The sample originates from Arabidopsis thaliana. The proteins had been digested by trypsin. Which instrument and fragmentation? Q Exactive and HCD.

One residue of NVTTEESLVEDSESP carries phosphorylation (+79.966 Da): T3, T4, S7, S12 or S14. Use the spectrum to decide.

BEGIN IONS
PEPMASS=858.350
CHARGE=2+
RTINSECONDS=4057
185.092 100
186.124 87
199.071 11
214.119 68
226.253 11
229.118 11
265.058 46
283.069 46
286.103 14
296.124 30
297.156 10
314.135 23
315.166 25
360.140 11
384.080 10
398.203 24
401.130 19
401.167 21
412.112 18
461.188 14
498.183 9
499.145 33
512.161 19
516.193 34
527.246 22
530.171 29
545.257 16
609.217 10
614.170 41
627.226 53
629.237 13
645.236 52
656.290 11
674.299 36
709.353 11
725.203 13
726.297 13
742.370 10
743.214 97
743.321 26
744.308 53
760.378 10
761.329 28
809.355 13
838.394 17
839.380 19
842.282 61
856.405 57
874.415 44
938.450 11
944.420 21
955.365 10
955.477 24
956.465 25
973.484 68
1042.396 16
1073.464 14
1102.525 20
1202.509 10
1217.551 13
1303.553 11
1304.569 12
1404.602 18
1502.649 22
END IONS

NVTTEESLVEDSES(ph)P, modified at S14. y2 at 283.069 and y3 at 412.112 can be explained by S14 but not by S12. The evidence from y6 at 743.214, y7 at 842.282 and b9 at 973.484 fits S14 and not S7. The modification must be on S14, not on T4, to fit y6 at 743.214, y7 at 842.282 and b9 at 973.484.

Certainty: 99%
Fragment annotation: y2-H3PO4 = 185.09; y6 = 743.21; a2 = 186.12; b2 = 214.12; b9 = 973.48; y7 = 842.28; b8-H2O = 856.41; b7-NH3 = 744.31; y6-H3PO4 = 645.24; y2 = 283.07; y2-H2O = 265.06; b8 = 874.42; y5 = 614.17; b6 = 674.30; y5-H3PO4 = 516.19; y4 = 499.15; b7 = 761.33; b7-H2O = 743.32; b3 = 315.17; b9-NH3 = 956.47; b4-H2O = 398.20; b9-H2O = 955.48; y3-H3PO4 = 314.14; b5-H2O = 527.25; b14-H3PO4 = 1502.65; y9-H3PO4 = 944.42; y4-H3PO4 = 401.17; b10 = 1102.53; y13-H3PO4 = 1404.60; y3 = 412.11; b5 = 545.26; y9 = 1042.40; y10-H3PO4 = 1073.46; internal-TTEE = 461.19; parent-H3PO4^2+ = 809.36; y6-H2O = 725.20; b11 = 1217.55; y12-H3PO4 = 1303.55; internal-VE = 229.12; internal-TEE = 360.14; b6-H2O = 656.29; b3-H2O = 297.16; y8 = 955.37; y11-H3PO4 = 1202.51; internal-SES(ph) = 384.08